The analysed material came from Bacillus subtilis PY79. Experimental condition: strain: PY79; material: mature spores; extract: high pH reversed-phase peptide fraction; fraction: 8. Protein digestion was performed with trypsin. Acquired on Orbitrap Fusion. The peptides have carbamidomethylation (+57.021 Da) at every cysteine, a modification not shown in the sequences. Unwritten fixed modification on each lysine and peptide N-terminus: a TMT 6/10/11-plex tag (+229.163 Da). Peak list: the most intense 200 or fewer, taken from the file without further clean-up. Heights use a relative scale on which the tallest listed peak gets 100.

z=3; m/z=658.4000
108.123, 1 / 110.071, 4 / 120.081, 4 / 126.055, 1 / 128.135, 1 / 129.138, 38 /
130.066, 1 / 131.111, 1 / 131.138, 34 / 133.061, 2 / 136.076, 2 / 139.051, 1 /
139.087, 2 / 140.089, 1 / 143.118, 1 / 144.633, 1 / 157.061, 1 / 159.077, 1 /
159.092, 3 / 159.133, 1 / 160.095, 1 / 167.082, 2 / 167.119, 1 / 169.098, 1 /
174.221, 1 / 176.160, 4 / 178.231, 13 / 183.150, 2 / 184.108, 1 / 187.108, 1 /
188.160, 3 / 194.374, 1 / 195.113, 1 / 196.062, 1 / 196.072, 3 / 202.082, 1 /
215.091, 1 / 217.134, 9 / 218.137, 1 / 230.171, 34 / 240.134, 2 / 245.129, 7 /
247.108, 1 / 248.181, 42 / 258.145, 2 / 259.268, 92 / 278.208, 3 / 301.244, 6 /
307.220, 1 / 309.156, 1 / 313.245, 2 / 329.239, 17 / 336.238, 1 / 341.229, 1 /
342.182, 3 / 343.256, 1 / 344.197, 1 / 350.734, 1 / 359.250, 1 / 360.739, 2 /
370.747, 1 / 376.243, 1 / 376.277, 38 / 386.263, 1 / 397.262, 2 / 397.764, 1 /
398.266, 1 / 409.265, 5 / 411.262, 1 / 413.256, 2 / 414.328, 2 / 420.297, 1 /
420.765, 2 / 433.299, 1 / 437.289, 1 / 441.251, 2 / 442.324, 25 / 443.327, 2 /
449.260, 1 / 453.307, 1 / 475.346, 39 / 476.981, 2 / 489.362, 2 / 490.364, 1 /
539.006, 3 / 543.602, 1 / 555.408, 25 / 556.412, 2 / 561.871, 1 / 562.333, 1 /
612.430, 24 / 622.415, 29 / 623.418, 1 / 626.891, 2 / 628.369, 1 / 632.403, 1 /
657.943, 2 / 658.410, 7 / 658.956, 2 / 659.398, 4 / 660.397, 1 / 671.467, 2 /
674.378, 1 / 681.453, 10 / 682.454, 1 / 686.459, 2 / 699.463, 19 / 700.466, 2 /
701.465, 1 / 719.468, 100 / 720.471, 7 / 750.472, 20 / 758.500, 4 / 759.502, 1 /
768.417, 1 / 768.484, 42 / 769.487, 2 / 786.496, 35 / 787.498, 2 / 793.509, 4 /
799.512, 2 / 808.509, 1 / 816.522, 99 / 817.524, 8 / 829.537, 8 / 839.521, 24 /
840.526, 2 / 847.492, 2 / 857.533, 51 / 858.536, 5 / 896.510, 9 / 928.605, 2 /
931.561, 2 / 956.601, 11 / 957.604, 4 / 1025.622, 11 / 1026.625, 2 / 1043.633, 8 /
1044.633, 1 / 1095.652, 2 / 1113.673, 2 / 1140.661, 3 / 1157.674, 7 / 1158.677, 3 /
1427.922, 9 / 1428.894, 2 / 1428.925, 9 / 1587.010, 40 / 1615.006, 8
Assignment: VILGSSAVSNPPFVK, 99%
Chemical formula: C86[13C]8H155N19[15N]2O24; Calculated mass: 1972.1763 Da; Intensity explained: 69%; Backbone bonds with an ion: 14 of 14; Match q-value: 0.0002; Source protein: 1-(5-phosphoribosyl)-5-[(5-phosphoribosylamino)methylideneamino] imidazole-4-carboxamide isomerase (hisA, O35006); Precursor neutral mass: 1972.178 Da; Order not fixed by the main ion series: none
Explained peaks: y4 = 719.468, y5 = 816.522, b7 = 857.533, b6-18 = 768.484, y2 = 475.346, reporter ion = 129.138, y1 = 376.277, b6 = 786.496, reporter ion = 131.138, whole tag = 230.171, y3 = 622.415, b2 = 442.324, b3 = 555.408, b4 = 612.430, b7-18 = 839.521, b5 = 699.463, b1 = 329.239, b8 = 956.601, b9-18 = 1025.622, b5-18 = 681.453, internal-PF-28 = 217.134, b9 = 1043.633, a7 = 829.537, y5 iso1 = 817.524, internal-PF = 245.129, y4 iso1 = 720.471, b10 = 1157.674, a1 = 301.244, b7 iso1 = 858.536, a6 = 758.500, b8 iso1 = 957.604, imm F = 120.081, internal-PPF = 342.182, b10 iso1 = 1158.677, b6-18 iso1 = 769.487, b3 iso1 = 556.412, b7-18 iso1 = 840.526, a8 = 928.605, internal-LGS-18 = 240.134, a2 = 414.328, b9-18 iso1 = 1026.625, a5 = 671.467, b6 iso1 = 787.498, b5 iso1 = 700.466, internal-PPFV = 441.251, b2 iso1 = 443.327, internal-LGS = 258.145, internal-SN = 202.082, y3 iso1 = 623.418, internal-PP = 195.113, internal-PP-28 = 167.119, internal-VS = 187.108, a6 iso1 = 759.502, b9 iso1 = 1044.633, internal-NPP = 309.156, internal-PFV = 344.197, y1-17 = 359.250, reporter ion = 128.135, internal-VS-18 = 169.098, internal-SA = 159.077, b5 iso2 = 701.465, internal-PF-28 iso1 = 218.137, b5-18 iso1 = 682.454